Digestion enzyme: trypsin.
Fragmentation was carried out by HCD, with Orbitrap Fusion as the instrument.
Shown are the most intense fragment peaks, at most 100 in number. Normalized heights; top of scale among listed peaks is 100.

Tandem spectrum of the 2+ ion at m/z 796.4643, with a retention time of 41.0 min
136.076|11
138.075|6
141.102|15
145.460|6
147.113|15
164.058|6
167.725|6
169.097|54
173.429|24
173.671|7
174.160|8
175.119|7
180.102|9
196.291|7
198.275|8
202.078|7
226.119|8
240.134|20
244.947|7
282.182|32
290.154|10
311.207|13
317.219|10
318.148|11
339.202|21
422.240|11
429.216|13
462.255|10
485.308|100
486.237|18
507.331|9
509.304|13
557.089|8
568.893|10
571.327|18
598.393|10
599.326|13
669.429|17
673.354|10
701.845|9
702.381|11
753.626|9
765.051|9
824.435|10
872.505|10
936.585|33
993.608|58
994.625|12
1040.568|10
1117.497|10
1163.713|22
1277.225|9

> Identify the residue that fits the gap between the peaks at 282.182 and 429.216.
Delta = 147.034; match: methionine (M) with oxidation (residue mass 147.035).

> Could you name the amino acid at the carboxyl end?
Lysine [K].

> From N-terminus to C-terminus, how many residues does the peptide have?
17 residues.

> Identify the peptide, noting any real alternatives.
PAIM[Oxidation]GIGPAVAIPAAVK
Chance of being right: 0.99
Lower-ranked matches: -

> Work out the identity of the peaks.
* 141.102 = a2
* 147.113 = y1
* 169.097 = b2
* 226.119 = int GPA
* 240.134 = int PAA
* 282.182 = b3
* 317.219 = y3
* 318.148 = int IM[Oxidation]G
* 339.202 = int IGPA
* 422.240 = b5-CH4SO
* 429.216 = b4
* 485.308 = y5
* 486.237 = b5
* 571.327 = a6
* 598.393 = y6
* 599.326 = b6
* 669.429 = y7
* 824.435 = b9
* 936.585 = y10
* 993.608 = y11
* 1163.713 = y13

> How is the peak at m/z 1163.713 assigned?
m/z 1163.713, ion y13, the last 13 residues (GIGPAVAIPAAVK), charge 1+.

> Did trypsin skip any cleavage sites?
Missed sites: 0.